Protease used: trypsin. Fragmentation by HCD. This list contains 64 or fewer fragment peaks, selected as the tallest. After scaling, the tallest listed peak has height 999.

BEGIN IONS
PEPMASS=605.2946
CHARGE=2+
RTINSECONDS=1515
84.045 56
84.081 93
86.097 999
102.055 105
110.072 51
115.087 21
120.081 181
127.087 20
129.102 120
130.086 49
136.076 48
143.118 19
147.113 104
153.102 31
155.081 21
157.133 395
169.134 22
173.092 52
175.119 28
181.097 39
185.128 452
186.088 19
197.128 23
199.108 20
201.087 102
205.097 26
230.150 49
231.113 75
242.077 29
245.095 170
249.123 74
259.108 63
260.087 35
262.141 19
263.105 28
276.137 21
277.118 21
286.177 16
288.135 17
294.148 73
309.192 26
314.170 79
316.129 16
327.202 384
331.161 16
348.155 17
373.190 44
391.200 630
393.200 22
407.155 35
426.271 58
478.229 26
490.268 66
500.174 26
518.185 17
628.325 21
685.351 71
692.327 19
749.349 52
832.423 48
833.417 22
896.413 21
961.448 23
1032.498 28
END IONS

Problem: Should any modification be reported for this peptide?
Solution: Yes: oxidation on M10.

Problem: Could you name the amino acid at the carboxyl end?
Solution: That is lysine (K).

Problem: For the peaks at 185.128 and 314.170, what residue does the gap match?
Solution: A gap of 129.042 fits glutamate (E), residue mass 129.043.

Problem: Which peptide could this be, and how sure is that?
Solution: IAEFGSDVPM[Oxidation]K (secure)

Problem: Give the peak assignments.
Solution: y1 = 147.113, y2 = 294.148, y3 = 391.200, y4 = 490.268, y6 = 692.327, y7 = 749.349, y8 = 896.413, b2 = 185.128, b3 = 314.170, y1-H2O = 129.102, y1-NH3 = 130.086, y2-CH4SO = 230.150, y2-H2O = 276.137, y2-NH3 = 277.118, y3-CH4SO = 327.202, y3-H2O = 373.190, y4-CH4SO = 426.271, y6-CH4SO = 628.325, y7-CH4SO = 685.351, y8-CH4SO = 832.423, y10-CH4SO = 1032.498, a2 = 157.133, a3 = 286.177, internal VP-CO = 169.134, internal AE-CO = 173.092, internal VP = 197.128, internal AE = 201.087, internal FG = 205.097, internal GSD-H2O = 242.077, internal PM[Oxidation] = 245.095, internal GSD = 260.087, internal AEF = 348.155, internal FGSD = 407.155, immonium E-H2O = 84.045, immonium K-NH3 = 84.081, immonium L/I = 86.097, immonium E = 102.055, immonium F = 120.081

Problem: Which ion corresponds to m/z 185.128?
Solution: The peak at m/z 185.128 comes from b2, that is, the first 2 residues (IA), charge 1+.